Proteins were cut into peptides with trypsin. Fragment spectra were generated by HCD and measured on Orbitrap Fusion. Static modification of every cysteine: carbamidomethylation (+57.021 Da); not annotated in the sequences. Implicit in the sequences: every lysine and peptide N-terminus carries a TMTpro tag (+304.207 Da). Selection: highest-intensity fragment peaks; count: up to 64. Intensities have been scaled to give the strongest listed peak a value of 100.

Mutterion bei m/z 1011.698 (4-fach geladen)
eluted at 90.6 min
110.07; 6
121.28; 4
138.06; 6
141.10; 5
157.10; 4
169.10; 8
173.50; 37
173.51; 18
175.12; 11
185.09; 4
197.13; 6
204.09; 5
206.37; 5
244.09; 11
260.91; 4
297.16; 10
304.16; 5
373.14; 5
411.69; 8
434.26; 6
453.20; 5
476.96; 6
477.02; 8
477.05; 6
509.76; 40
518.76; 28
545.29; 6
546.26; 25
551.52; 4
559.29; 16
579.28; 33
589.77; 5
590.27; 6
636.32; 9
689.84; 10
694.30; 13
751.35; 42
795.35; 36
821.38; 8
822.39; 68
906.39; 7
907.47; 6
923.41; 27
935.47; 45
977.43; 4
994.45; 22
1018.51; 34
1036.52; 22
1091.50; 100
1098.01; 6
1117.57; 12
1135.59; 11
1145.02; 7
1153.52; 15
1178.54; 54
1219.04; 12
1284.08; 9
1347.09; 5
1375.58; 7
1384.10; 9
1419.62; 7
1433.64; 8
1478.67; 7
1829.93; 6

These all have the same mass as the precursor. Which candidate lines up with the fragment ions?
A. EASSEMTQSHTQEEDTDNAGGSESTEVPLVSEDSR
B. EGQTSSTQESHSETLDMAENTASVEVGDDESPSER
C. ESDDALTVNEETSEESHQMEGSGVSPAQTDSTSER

It's C: ESDDALTVNEETSEESHQMEGSGVSPAQTDSTSER. Matched b and y ion counts: 2 for A, 3 for B and 23 for C.

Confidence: 99%
Matched peaks: 175.12 is y1, 304.16 is y2, 579.28 is y5, 694.30 is y6, 795.35 is y7, 923.41 is y8, 994.45 is y9, 1091.50 is y10, 546.26 is y10++, 1178.54 is y11, 589.77 is y11++, 1478.67 is y15, 434.26 is b1, 636.32 is b3, 751.35 is b4, 822.39 is b5, 935.47 is b6, 1036.52 is b7, 1135.59 is b8, 1153.52 is b18++, 1219.04 is b19++, 1384.10 is b23++, 1433.64 is b24++, 906.39 is y8-NH3, 453.20 is y8-H2O++, 977.43 is y9-NH3, 1018.51 is b7-H2O, 1117.57 is b8-H2O, 1145.02 is b18-NH3++, 1347.09 is b22-NH3++, 1375.58 is b23-NH3++, 907.47 is a6, 141.10 is internal PA-CO, 157.10 is internal GV, 169.10 is internal PA, 185.09 is internal SP, 244.09 is internal NE, 297.16 is internal PAQ, 373.14 is internal NEE, 110.07 is Imm-H, 590.27 is y11++ isotope